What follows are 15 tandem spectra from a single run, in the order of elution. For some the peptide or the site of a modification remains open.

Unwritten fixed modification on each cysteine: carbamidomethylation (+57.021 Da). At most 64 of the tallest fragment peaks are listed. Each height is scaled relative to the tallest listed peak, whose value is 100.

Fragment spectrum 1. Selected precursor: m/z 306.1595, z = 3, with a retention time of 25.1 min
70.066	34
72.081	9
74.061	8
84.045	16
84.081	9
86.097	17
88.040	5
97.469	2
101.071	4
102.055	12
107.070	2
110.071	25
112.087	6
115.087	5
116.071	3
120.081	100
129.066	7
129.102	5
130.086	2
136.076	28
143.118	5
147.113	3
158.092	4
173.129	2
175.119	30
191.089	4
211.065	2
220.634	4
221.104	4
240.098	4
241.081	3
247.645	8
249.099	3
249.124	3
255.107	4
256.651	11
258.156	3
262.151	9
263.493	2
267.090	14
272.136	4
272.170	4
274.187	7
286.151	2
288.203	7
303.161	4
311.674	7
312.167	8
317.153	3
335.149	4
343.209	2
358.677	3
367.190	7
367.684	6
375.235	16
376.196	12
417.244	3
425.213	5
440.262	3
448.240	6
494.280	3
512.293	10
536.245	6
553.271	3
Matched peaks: y1 = 147.113, y1^2+ = 74.061, b2 = 258.156, b4 = 494.280, b4^2+ = 247.645, b5^2+ = 312.167, y1-H2O = 129.102, y1-NH3 = 130.086, b5-H2O^2+ = 303.161, imm V = 72.081, imm E-H2O = 84.045, imm K-NH3 = 84.081, imm E = 102.055, imm H = 110.071, imm R-NH3 = 112.087
Candidates: {"RTVHEM(+15.99)K": 0.55, "FEQHTVR": 0.20, "anything else": 0.25}

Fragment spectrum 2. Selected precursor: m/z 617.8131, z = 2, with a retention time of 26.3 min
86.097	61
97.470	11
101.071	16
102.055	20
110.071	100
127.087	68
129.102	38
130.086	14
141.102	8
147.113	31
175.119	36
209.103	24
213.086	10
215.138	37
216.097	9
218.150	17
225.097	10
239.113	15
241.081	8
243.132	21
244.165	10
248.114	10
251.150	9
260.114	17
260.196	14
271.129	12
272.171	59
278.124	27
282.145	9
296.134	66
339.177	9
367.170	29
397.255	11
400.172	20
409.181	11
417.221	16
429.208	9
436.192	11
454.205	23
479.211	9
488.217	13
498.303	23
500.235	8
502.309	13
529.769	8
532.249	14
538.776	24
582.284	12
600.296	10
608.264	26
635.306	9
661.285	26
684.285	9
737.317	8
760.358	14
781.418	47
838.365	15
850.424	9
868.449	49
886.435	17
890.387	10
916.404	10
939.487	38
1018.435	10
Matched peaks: y1 = 147.113, y2 = 260.196, y3 = 397.255, y4 = 498.303, y7 = 781.418, y8 = 868.449, y9 = 939.487, y10^2+ = 538.776, b3 = 296.134, b4 = 367.170, b5 = 454.205, b8 = 737.317, b9 = 838.365, b10^2+ = 488.217, y1-H2O = 129.102, y1-NH3 = 130.086, y10-H2O^2+ = 529.769, b3-H2O = 278.124, b5-H2O = 436.192, b10-H2O^2+ = 479.211, a4 = 339.177, internal HA = 209.103, internal SH = 225.097, internal TH = 239.113, internal HL = 251.150, imm L/I = 86.097, imm H = 110.071
Candidates: {"ASHASPADTHLK": 0.99}
Chemical formula: C52H83N17O18
Monoisotopic mass: 1233.6102 Da
Protein: Homer protein homolog 2 (Homer2, Q9QWW1)
Species: Mus musculus
Likely co-fragmented peptide: QSEEVEDGGGAR/2 at m/z 617.27, with y1 = 175.119, b2 = 216.097, y5 = 417.221, y6 = 532.249, y7 = 661.285, y8 = 760.358, y10 = 1018.435

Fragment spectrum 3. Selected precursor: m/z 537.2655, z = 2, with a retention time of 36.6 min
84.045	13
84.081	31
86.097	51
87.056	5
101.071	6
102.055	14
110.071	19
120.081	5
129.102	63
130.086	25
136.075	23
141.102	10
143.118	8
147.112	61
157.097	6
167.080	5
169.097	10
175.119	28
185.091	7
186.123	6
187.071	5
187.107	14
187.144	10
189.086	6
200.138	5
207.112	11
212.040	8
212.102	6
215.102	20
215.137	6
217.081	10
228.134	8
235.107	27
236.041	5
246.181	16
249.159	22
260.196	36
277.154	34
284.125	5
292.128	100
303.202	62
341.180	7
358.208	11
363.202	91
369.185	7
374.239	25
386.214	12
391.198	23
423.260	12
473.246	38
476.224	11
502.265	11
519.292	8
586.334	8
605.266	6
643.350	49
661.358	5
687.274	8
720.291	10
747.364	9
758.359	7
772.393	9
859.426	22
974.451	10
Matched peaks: y1 = 175.119, y3 = 386.214, y4 = 473.246, y5 = 586.334, y6 = 643.350, y7 = 772.393, y8 = 859.426, y9 = 974.451, b2 = 215.102, y3-NH3 = 369.185, b3-H2O = 284.125, a2 = 187.107, imm E-H2O = 84.045, imm L/I = 86.097, imm N = 87.056, imm E = 102.055
Candidates: {"VDSEGISPNR": 0.99}
Chemical formula: C43H72N14O18
Monoisotopic mass: 1072.5149 Da
Protein: Peroxisomal multifunctional enzyme type 2 (Hsd17b4, P51660)
Species: Mus musculus

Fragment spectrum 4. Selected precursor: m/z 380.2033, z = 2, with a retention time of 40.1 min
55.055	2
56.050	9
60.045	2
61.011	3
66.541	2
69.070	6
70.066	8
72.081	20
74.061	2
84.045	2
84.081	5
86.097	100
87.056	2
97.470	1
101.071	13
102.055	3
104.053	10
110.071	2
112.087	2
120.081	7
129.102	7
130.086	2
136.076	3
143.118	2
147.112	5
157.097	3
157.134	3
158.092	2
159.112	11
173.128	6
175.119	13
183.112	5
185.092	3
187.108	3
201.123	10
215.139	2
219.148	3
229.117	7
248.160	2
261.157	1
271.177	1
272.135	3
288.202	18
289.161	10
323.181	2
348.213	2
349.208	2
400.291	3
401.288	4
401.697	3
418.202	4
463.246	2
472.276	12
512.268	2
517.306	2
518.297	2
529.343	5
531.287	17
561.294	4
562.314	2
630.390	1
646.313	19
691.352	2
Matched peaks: nothing assigned
Candidates: unidentified

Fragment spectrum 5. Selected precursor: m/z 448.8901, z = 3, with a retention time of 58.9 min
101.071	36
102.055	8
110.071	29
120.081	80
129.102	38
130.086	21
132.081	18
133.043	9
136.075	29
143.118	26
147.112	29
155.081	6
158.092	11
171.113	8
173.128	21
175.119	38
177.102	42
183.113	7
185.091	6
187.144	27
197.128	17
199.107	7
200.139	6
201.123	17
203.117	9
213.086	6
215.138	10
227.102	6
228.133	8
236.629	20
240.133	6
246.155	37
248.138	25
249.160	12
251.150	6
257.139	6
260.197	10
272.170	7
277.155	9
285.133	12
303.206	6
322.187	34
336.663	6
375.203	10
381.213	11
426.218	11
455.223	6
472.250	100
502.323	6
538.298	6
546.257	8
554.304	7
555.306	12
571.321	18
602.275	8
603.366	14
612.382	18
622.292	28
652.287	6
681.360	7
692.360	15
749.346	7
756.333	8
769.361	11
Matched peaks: y1 = 175.119, y2 = 246.155, y4 = 472.250, y4^2+ = 236.629, y5 = 571.321, b2 = 171.113, y1-NH3 = 158.092, y4-NH3 = 455.223, y5-H2O^2+ = 277.155, b8-H2O = 756.333, a2 = 143.118, imm E = 102.055, imm C(cam) = 133.043
Candidates: {"LGTVADCGVPEAR": 0.99}
Chemical formula: C55H93N17O20S
Monoisotopic mass: 1343.6503 Da
Protein: Succinate-semialdehyde dehydrogenase, mitochondrial (Aldh5a1, Q8BWF0)
Species: Mus musculus

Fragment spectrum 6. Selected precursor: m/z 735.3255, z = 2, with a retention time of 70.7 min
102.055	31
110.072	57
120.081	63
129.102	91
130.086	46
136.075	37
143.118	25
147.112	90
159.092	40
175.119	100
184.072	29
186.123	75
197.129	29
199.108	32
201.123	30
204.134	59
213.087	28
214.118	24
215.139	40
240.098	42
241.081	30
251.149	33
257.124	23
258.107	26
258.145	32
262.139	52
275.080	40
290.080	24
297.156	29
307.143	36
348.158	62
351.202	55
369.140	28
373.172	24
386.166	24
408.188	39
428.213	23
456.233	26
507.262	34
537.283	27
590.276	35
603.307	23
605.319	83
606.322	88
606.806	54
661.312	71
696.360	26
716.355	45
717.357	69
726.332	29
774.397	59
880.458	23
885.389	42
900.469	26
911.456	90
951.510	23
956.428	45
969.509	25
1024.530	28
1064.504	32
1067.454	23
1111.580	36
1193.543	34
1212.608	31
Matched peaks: y1 = 147.112, y2 = 204.134, y3 = 351.202, y4 = 537.283, y7 = 885.389, y8 = 956.428, b2 = 258.107, b3 = 386.166, y1-H2O = 129.102, y1-NH3 = 130.086, y2-H2O = 186.123, y9-NH3 = 1067.454, b2-H2O = 240.098, b2-NH3 = 241.081, b3-NH3 = 369.140, imm E = 102.055, imm F = 120.081, imm W = 159.092
Candidates: {"QEQQASCTWFGK": 0.99}
Chemical formula: C63H92N18O21S
Monoisotopic mass: 1468.6405 Da
Protein: Peripheral plasma membrane protein CASK (Cask, O70589)
Species: Mus musculus
Likely co-fragmented peptide: SGLTSLHLAAQEDK/2 at m/z 735.38, with b3 = 258.145, y2 = 262.139, y5 = 590.276, y6 = 661.312, b7 = 696.360, y7 = 774.397, y8 = 911.456

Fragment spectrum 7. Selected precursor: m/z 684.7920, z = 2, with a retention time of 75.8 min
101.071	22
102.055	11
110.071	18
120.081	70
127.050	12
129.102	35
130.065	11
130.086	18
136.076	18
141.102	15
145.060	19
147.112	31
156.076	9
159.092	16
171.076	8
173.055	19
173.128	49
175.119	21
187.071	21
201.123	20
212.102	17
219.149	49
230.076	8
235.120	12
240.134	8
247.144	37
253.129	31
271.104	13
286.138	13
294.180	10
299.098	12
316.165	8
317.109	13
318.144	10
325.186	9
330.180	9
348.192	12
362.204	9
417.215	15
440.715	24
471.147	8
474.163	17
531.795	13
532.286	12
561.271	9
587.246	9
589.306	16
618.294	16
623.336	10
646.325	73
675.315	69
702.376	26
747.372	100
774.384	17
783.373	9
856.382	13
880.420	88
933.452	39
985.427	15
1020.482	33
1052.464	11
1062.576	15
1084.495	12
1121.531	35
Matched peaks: y1 = 147.112, y2 = 294.180, y5 = 623.336, y6 = 783.373, y7 = 880.420, y7^2+ = 440.715, y9 = 1052.464, b2 = 173.055, b3 = 230.076, b4 = 317.109, y1-H2O = 129.102, y1-NH3 = 130.086, b4-H2O = 299.098, b6-H2O = 471.147, a2 = 145.060, internal DPCT = 474.163, internal PCTDL = 587.246, imm F = 120.081
Candidates: {"GDGSGDPCTDLFK": 0.99}
Chemical formula: C56H85N15O23S
Monoisotopic mass: 1367.5663 Da
Protein: TP53-regulated inhibitor of apoptosis 1 (Triap1, Q9D8Z2)
Species: Mus musculus
Likely co-fragmented peptide: VFTSWTGGGAAASR/2 at m/z 684.34, with y1 = 175.119, b2 = 247.144, b3 = 348.192, y6 = 532.286, y7 = 589.306, y8 = 646.325, y9 = 747.372, y10 = 933.452, y11 = 1020.482, y12 = 1121.531

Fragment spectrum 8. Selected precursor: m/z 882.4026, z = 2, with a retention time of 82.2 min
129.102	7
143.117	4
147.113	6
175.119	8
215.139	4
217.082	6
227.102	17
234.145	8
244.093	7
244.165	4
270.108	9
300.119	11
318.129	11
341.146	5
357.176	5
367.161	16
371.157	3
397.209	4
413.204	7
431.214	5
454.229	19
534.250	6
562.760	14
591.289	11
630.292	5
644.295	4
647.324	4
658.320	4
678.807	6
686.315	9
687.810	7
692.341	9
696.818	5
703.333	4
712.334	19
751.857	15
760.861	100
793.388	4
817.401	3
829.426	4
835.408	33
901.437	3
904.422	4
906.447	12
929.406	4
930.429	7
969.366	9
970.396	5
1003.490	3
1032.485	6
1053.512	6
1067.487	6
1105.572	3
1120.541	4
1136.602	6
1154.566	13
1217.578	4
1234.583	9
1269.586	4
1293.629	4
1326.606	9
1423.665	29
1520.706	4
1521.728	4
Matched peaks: y1 = 147.113, y2 = 234.145, y3 = 397.209, y4 = 454.229, y5 = 591.289, y7 = 835.408, y8 = 906.447, y9 = 1053.512, y10 = 1154.566, y11 = 1269.586, y12 = 1326.606, y13 = 1423.665, y13^2+ = 712.334, y14 = 1520.706, y14^2+ = 760.861, b3 = 244.093, b4 = 341.146, b10 = 929.406, y1-H2O = 129.102, y7-H2O = 817.401, y13-H2O^2+ = 703.333, y14-H2O^2+ = 751.857, internal DT = 217.082, internal EP = 227.102, internal PGD = 270.108, internal PPGD = 367.161, internal PGDT = 371.157
Candidates: {"GGEPPGDTFAPFHGYSK": 0.99}
Chemical formula: C81H110N20O25
Monoisotopic mass: 1762.7951 Da
Protein: Ras/Rap GTPase-activating protein SynGAP (Syngap1, F6SEU4)
Species: Mus musculus

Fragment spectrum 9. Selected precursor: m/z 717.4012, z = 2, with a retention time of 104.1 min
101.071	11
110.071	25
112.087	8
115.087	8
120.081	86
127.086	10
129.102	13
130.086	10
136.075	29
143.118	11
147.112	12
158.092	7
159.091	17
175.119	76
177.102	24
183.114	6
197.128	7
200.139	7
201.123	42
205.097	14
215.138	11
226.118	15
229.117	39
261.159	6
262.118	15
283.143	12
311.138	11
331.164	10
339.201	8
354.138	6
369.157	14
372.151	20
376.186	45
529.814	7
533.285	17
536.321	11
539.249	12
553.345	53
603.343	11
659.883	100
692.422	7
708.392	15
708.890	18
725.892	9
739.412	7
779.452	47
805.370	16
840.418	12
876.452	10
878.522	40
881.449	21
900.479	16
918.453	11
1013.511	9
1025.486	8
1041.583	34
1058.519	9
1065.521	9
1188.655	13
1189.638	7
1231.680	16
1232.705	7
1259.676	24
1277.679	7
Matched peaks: y1 = 175.119, y5 = 553.345, y10^2+ = 603.343, y11^2+ = 659.883, b2 = 229.117, b3 = 376.186, b4 = 539.249, b7 = 881.449, b11 = 1259.676, y1-NH3 = 158.092, y5-NH3 = 536.321, y6-NH3 = 692.422, y7-NH3 = 779.452, y8-NH3 = 878.522, y9-NH3 = 1041.583, a2 = 201.123, a11 = 1231.680, precursor-H2O^2+ = 708.392, precursor-NH3^2+ = 708.890, internal LF = 261.159, internal FY-CO = 283.143, internal FY = 311.138, imm R-NH3 = 112.087, imm F = 120.081, imm Y = 136.075
Candidates: {"DLFYVSRPPLAR": 0.99}
Chemical formula: C67H104N18O17
Monoisotopic mass: 1432.7827 Da
Protein: Ras/Rap GTPase-activating protein SynGAP (Syngap1, F6SEU4)
Species: Mus musculus

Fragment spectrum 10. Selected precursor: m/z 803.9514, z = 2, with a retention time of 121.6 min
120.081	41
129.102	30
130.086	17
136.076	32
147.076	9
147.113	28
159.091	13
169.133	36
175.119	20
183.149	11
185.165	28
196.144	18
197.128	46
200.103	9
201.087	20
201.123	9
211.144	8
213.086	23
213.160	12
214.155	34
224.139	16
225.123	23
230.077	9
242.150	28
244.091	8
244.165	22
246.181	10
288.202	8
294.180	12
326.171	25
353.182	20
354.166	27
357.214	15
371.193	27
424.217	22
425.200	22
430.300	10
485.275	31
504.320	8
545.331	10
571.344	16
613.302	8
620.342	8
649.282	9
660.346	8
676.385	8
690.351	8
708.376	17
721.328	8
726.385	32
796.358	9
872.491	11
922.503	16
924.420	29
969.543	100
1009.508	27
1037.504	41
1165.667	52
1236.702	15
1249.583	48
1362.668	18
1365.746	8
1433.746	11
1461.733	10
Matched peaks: y1 = 147.113, y2 = 244.165, y5 = 545.331, y8 = 872.491, y9 = 969.543, y9^2+ = 485.275, y11 = 1165.667, y12 = 1236.702, y13 = 1365.746, b2 = 242.150, b3 = 371.193, y1-H2O = 129.102, y1-NH3 = 130.086, b2-H2O = 224.139, b2-NH3 = 225.123, b3-H2O = 353.182, b3-NH3 = 354.166, b4-H2O = 424.217, b4-NH3 = 425.200, b6-H2O = 620.342, a2 = 214.155, internal PVP = 294.180, internal PPVMTS = 613.302
Candidates: {"QLEAPVPPVMTSLPK": 0.99}
Chemical formula: C73H123N17O21S
Monoisotopic mass: 1605.8800 Da
Protein: Magnesium transporter MRS2 homolog, mitochondrial (Mrs2, Q5NCE8)
Species: Mus musculus

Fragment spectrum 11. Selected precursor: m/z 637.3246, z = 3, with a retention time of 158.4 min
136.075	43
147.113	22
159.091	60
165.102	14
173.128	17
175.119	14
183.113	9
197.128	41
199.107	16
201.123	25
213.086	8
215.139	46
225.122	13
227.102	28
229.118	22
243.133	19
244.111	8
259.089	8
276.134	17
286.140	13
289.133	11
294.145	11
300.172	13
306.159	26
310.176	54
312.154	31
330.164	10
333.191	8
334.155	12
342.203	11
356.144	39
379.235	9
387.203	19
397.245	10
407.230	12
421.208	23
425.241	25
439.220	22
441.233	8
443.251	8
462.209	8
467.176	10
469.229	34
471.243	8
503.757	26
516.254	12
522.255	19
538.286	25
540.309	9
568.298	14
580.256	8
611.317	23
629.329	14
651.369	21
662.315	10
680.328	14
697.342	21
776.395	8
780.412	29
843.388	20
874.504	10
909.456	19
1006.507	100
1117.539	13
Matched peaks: y1 = 147.113, y2 = 310.176, y3 = 439.220, y4 = 538.286, y5 = 651.369, y6 = 780.412, y7 = 909.456, y8 = 1006.507, y8^2+ = 503.757, b2 = 243.133, b3 = 330.164, b4 = 443.251, b5 = 629.329, b6 = 776.395, y3-H2O = 421.208, y9-NH3 = 1117.539, b2-H2O = 225.122, b3-H2O = 312.154, b4-H2O = 425.241, b5-H2O = 611.317, a2 = 215.139, internal IS-CO = 173.128, internal IS-H2O = 183.113, internal PE-CO = 199.107, internal IS = 201.123, internal PE = 227.102, internal VE = 229.118, internal FQ = 276.134, internal LW = 300.172, internal WF-CO = 306.159, internal WF = 334.155, internal ELV = 342.203, internal PEE = 356.144, internal SLW = 387.203, internal WFQ = 462.209, internal PEEL = 469.229, internal EELV = 471.243, internal PEELV = 568.298, internal PEELVE = 697.342, imm Y = 136.075, imm W = 159.091
Candidates: {"EISLWFQPEELVEYK": 0.99}
Chemical formula: C91H132N18O27
Monoisotopic mass: 1908.9509 Da
Protein: Nucleoside diphosphate kinase A (Nme1, P15532)
Species: Mus musculus

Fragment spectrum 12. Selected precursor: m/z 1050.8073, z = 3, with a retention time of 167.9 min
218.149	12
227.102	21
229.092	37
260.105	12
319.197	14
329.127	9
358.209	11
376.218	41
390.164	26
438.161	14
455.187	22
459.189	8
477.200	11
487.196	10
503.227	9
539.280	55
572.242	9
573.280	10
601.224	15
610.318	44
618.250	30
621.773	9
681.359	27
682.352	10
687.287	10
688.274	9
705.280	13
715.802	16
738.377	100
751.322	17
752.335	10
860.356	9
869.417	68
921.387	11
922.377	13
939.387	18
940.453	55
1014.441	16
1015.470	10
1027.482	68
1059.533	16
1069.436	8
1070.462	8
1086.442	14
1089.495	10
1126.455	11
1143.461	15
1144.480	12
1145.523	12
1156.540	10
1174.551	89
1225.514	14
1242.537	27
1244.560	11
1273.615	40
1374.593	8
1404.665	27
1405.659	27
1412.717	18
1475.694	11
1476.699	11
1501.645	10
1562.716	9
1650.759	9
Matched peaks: y2 = 218.149, y3 = 319.197, y4 = 376.218, y5 = 539.280, y6 = 610.318, y7 = 681.359, y8 = 738.377, y9 = 869.417, y10 = 940.453, y11 = 1027.482, y12 = 1174.551, y13 = 1273.615, y14 = 1404.665, y15 = 1475.694, y16 = 1562.716, b2 = 229.092, b4 = 455.187, b5 = 618.250, b6 = 705.280, b8 = 939.387, b9 = 1086.442, b10 = 1143.461, b11 = 1242.537, b14 = 1501.645, y4-H2O = 358.209, y12-H2O = 1156.540, b4-NH3 = 438.161, b5-NH3 = 601.224, b10-NH3 = 1126.455, b11-NH3 = 1225.514, internal PE = 227.102, internal MGA = 260.105, internal PEY = 390.164, y14 M+1 = 1405.659, y15 M+1 = 1476.699
Candidates: {"NNPEYSSFFGVMGASSAMVFSAMGAAYGTAK": 0.99}
Chemical formula: C139H204N34O44S3
Monoisotopic mass: 3149.3933 Da

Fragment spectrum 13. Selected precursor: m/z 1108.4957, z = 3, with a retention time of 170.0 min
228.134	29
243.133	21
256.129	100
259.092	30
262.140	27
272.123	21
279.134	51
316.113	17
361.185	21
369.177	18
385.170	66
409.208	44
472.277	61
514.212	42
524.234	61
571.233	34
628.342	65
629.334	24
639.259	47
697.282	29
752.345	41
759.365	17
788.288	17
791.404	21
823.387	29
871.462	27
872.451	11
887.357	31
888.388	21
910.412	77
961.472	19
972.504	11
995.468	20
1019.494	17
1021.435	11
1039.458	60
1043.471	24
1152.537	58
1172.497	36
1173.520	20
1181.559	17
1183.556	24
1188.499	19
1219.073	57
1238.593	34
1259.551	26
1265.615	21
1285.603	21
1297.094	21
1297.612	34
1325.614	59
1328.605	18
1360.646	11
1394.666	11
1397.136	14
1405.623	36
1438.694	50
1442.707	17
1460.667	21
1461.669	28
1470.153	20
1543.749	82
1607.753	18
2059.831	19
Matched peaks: y2 = 262.140, y3 = 409.208, y4 = 524.234, y5 = 639.259, y6 = 752.345, y7 = 823.387, y8 = 910.412, y9 = 1039.458, y10 = 1152.537, y11 = 1265.615, y12 = 1394.666, y16^2+ = 961.472, y21^2+ = 1219.073, y23^2+ = 1297.094, y25^2+ = 1405.623, y26^2+ = 1470.153, b3 = 256.129, b4 = 385.170, b5 = 514.212, b6 = 571.233, b8 = 788.288, b9 = 887.357, b12 = 1172.497, y9-H2O = 1021.435, y20-H2O^2+ = 1181.559, y25-NH3^2+ = 1397.136, a3 = 228.134, internal EL = 243.133, internal EE = 259.092, internal AAE = 272.123, internal EEG = 316.113
Candidates: {"(+42.01)-AAAEEGCGVGVEDDRELEELLESALDDFDK": 0.99}
Chemical formula: C138H215N35O58S
Monoisotopic mass: 3322.4671 Da
Protein: Peroxisomal biogenesis factor 19 (Pex19, Q8VCI5)
Species: Mus musculus

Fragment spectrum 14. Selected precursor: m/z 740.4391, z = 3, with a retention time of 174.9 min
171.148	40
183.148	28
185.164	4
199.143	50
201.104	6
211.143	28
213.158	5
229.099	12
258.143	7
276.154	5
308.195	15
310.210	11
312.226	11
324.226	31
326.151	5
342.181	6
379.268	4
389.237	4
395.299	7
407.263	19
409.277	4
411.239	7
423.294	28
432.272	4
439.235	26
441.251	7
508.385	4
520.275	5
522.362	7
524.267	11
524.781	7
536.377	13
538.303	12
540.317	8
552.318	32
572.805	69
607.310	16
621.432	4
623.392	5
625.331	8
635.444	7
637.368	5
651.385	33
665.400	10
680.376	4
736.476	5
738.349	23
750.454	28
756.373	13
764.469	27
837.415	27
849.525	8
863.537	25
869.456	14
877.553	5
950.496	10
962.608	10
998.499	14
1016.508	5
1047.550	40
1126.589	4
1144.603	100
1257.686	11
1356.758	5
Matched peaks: y2 = 276.154, y3 = 389.237, y4 = 520.275, y5 = 607.310, y6 = 738.349, y7 = 837.415, y8 = 950.496, y9 = 1047.550, y10 = 1144.603, y10^2+ = 572.805, y11 = 1257.686, y12 = 1356.758, b2 = 199.143, b3 = 312.226, b4 = 409.277, b5 = 540.317, b6 = 637.368, b7 = 750.454, b8 = 863.537, b9 = 962.608, y2-H2O = 258.143, y10-H2O = 1126.589, a2 = 171.148, internal LP-CO = 183.148, internal VL-CO = 185.164, internal PM-CO = 201.104, internal LP = 211.143, internal VL = 213.158, internal PM = 229.099, internal LPP = 308.195, internal VLP = 310.210, internal PIL = 324.226, internal PMP = 326.151, internal LPM = 342.181, internal VLPP = 407.263, internal PILV = 423.294, internal LPMP = 439.235, internal VLPM = 441.251, internal PILVL = 536.377, internal PPIVM = 538.303, internal PMPIL = 552.318, internal PPIVMS = 625.331, internal PMPILV = 651.385
Candidates: {"VVLPMPILVLPPIVMSMLEK": 0.99}
Chemical formula: C105H183N21O24S3
Monoisotopic mass: 2218.2907 Da
Protein: Sideroflexin-5 (Sfxn5, Q925N0)
Species: Mus musculus

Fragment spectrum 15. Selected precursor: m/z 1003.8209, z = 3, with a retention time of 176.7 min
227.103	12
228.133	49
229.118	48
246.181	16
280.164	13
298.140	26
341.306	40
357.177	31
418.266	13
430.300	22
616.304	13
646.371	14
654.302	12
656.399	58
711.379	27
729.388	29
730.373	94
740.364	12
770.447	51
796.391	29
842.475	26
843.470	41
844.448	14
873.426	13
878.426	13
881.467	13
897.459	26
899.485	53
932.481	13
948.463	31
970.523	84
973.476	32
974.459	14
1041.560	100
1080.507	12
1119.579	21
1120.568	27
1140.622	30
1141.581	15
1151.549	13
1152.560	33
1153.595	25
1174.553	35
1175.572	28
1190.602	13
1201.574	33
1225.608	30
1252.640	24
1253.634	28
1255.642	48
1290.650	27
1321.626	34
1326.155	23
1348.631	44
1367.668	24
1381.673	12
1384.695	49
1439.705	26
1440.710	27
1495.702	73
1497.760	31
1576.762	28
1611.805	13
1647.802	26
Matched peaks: nothing assigned
Candidates: unknown

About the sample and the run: In terms of species, the sample is from Mus musculus. The sample: genotype: wild type. Protein digestion was performed with trypsin. Which instrument and fragmentation? Q Exactive Plus and HCD.